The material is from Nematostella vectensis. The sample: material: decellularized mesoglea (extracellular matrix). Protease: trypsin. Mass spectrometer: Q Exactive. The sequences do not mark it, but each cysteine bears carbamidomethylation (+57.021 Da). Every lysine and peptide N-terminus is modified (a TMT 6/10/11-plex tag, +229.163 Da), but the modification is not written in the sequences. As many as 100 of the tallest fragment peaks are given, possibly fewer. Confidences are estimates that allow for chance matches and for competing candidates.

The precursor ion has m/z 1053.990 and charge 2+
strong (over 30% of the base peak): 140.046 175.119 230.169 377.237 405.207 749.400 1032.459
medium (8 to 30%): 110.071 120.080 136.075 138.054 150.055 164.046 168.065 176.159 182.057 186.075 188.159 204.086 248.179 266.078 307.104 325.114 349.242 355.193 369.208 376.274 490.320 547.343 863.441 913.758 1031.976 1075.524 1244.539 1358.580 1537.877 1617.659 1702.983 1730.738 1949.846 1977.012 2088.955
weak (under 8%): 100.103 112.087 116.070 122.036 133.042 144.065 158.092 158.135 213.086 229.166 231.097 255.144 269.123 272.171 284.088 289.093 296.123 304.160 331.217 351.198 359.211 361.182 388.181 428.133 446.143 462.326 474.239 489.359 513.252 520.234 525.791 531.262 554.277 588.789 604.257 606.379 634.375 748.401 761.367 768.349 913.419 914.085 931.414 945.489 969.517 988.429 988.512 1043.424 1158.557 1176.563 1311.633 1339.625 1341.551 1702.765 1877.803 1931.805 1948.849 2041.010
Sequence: FLGSDNPDTYFTDTER
Confidence in the match: secure, 99%
PTMs: only the fixed ones | Monoisotopic mass: 2105.9745 Da | Share of listed intensity explained: 53% | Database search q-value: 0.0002 | Source protein: Anoctamin (NEMVEDRAFT_v1g157705, A7REU8)
Fragment annotation:
* 112.087 = imm R-NH3
* 120.080 = imm F
* 136.075 = imm Y
* 158.092 = y1-NH3
* 175.119 = y1
* 213.086 = internal PD
* 230.169 = cleaved tag
* 231.097 = internal TE
* 304.160 = y2
* 349.242 = a1
* 377.237 = b1
* 388.181 = y3-NH3
* 405.207 = y3
* 462.326 = a2
* 490.320 = b2
* 520.234 = y4
* 547.343 = b3
* 604.257 = y5-NH3
* 606.379 = a4
* 634.375 = b4
* 749.400 = b5
* 768.349 = y6
* 863.441 = b6
* 931.414 = y7
* 1032.459 = y8
* 1075.524 = b8
* 1158.557 = b9-H2O
* 1176.563 = b9
* 1244.539 = y10
* 1311.633 = a10
* 1339.625 = b10
* 1341.551 = y11-NH3
* 1358.580 = y11
* 1617.659 = y14
* 1702.765 = b13
* 1730.738 = y15